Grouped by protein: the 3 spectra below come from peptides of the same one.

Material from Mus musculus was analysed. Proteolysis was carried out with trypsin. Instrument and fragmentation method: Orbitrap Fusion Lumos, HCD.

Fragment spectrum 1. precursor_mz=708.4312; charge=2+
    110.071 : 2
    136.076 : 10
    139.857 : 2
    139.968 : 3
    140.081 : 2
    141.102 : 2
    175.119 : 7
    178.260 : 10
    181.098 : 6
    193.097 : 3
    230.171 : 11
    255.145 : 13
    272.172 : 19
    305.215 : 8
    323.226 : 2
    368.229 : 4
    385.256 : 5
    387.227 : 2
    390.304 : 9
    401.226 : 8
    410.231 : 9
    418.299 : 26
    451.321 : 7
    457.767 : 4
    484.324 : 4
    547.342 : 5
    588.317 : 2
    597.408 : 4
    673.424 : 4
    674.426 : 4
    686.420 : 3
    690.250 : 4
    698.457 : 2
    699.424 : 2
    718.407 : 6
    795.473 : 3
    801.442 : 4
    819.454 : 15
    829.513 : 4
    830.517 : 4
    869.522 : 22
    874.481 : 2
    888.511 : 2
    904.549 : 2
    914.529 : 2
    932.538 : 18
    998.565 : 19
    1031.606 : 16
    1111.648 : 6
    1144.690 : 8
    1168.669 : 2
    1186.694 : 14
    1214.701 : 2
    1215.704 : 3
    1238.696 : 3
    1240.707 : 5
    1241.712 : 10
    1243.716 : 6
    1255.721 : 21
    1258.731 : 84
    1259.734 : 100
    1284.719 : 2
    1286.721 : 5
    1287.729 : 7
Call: (+304.21)-IEGNTLVIPR
Certainty: very high, 99%
Labelled peaks: 175.119 = y1, 255.145 = y2-NH3, 272.172 = y2, 305.215 = intact tag, 368.229 = y3-NH3, 385.256 = y3, 390.304 = a1, 418.299 = b1, 484.324 = y4, 547.342 = b2, 597.408 = y5, 698.457 = y6, 699.424 = parent-H2O++, 718.407 = b4, 795.473 = y7-NH3, 801.442 = b5-H2O, 819.454 = b5, 869.522 = y8, 904.549 = a6, 914.529 = b6-H2O, 932.538 = b6, 998.565 = y9, 1031.606 = b7, 1144.690 = b8

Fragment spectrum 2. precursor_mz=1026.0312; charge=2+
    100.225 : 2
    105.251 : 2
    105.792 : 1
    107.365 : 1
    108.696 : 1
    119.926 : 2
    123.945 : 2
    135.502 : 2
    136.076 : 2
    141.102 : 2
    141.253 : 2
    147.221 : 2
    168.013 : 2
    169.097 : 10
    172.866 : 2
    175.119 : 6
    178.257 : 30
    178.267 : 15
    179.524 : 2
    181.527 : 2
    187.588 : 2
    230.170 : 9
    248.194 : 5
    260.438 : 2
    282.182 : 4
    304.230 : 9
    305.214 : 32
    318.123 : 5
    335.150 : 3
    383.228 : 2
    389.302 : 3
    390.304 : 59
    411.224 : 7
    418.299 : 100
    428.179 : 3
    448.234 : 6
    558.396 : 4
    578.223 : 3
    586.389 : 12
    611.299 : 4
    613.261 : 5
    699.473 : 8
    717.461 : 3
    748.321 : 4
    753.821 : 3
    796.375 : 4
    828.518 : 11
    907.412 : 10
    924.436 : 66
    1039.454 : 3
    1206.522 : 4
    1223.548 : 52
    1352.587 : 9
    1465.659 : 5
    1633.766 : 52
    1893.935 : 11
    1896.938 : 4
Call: (+304.21)-LPAIEPSDQGQYLC(+57.02)R
Certainty: very high, 99%
Labelled peaks: 136.076 = imm(Y), 141.102 = int. PA-CO, 169.097 = int. PA, 175.119 = y1, 282.182 = int. PAI, 305.214 = intact tag, 318.123 = y2-NH3, 335.150 = y2, 390.304 = a1, 411.224 = int. PAIE, 418.299 = b1, 428.179 = int. PSDQ, 448.234 = y3, 558.396 = a3, 586.389 = b3, 611.299 = y4, 613.261 = int. PSDQGQ, 699.473 = b4, 796.375 = y6, 828.518 = b5, 907.412 = y7-NH3, 924.436 = y7, 1039.454 = y8, 1206.522 = y10-NH3, 1223.548 = y10, 1352.587 = y11, 1633.766 = y14

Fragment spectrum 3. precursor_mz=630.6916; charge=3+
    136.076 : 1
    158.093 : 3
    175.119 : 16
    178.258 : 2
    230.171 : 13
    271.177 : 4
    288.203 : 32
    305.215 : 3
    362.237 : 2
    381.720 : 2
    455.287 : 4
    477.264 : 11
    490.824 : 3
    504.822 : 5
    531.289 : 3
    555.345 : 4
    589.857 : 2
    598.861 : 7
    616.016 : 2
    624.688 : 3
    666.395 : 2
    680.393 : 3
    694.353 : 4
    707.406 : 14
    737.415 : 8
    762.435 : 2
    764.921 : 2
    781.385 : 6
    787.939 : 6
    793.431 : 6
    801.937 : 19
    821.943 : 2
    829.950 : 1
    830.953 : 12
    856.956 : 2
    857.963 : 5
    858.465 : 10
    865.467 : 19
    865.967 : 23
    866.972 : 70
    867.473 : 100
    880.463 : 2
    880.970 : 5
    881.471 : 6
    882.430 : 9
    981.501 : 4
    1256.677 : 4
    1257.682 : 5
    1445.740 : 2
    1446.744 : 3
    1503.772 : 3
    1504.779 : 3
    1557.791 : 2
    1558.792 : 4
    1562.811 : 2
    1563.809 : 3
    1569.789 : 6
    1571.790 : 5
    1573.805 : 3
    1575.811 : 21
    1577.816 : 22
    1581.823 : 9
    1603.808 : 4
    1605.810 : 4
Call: (+304.21)-GDK(+304.21)VTSYGGELR
Certainty: very high, 99%
Labelled peaks: 136.076 = imm(Y), 158.093 = y1-NH3, 175.119 = y1, 271.177 = y2-NH3, 288.203 = y2, 305.215 = intact tag, 362.237 = b1, 455.287 = b3++, 477.264 = b2, 504.822 = b4++, 531.289 = y5, 555.345 = b5++, 589.857 = b6-H2O++, 598.861 = b6++, 624.688 = parent-H2O+++, 680.393 = b7++, 694.353 = y6, 707.406 = y10++, 737.415 = b9++, 764.921 = y11++, 781.385 = y7, 801.937 = b10++, 882.430 = y8, 981.501 = y9

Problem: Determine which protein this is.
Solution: Basement membrane-specific heparan sulfate proteoglycan core protein (Hspg2, Q05793).